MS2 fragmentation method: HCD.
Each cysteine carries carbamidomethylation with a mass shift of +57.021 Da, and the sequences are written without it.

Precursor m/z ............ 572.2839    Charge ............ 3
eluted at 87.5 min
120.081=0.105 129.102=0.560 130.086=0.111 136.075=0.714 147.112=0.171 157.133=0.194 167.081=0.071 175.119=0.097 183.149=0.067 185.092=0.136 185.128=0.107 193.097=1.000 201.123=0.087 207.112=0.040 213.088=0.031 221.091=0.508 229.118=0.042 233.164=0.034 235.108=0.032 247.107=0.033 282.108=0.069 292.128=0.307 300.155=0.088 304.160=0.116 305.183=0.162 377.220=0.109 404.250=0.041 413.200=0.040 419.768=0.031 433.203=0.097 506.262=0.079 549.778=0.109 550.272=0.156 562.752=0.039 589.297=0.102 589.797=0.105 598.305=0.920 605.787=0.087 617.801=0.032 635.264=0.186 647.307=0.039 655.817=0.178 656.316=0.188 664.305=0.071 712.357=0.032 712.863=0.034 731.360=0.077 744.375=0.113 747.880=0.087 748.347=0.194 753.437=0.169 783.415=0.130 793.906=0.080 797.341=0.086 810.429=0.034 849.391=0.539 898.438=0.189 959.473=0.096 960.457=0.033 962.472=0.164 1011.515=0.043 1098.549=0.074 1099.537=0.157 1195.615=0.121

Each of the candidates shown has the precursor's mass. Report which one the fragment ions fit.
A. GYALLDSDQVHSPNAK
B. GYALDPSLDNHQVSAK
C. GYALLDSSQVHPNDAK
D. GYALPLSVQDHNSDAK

Answer: B
Matching b and y ions: 6 for A, 16 for B, 6 for C and 6 for D.

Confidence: 99%
Identified fragments:
129.102  y1-H2O
130.086  y1-NH3
136.075  imm. Y
147.112  y1
157.133  int. AL-CO
167.081  int. PS-H2O
185.092  int. PS
185.128  int. AL
193.097  a2
201.123  y2-NH3
207.112  int. YA-CO
213.088  int. DP
221.091  b2
229.118  int. LD
235.108  int. YA
292.128  b3
300.155  int. ALD
305.183  y3
404.250  y4
413.200  int. LDPS
506.262  y9++
549.778  y10++
589.297  y11-H2O++
589.797  y11-NH3++
598.305  y11++
655.817  y12++
656.316  y12++ 13C
664.305  int. PSLDNH
712.357  y13++
712.863  y13++ 13C
747.880  y14++
783.415  y7
898.438  y8
1011.515  y9
1098.549  y10
1195.615  y11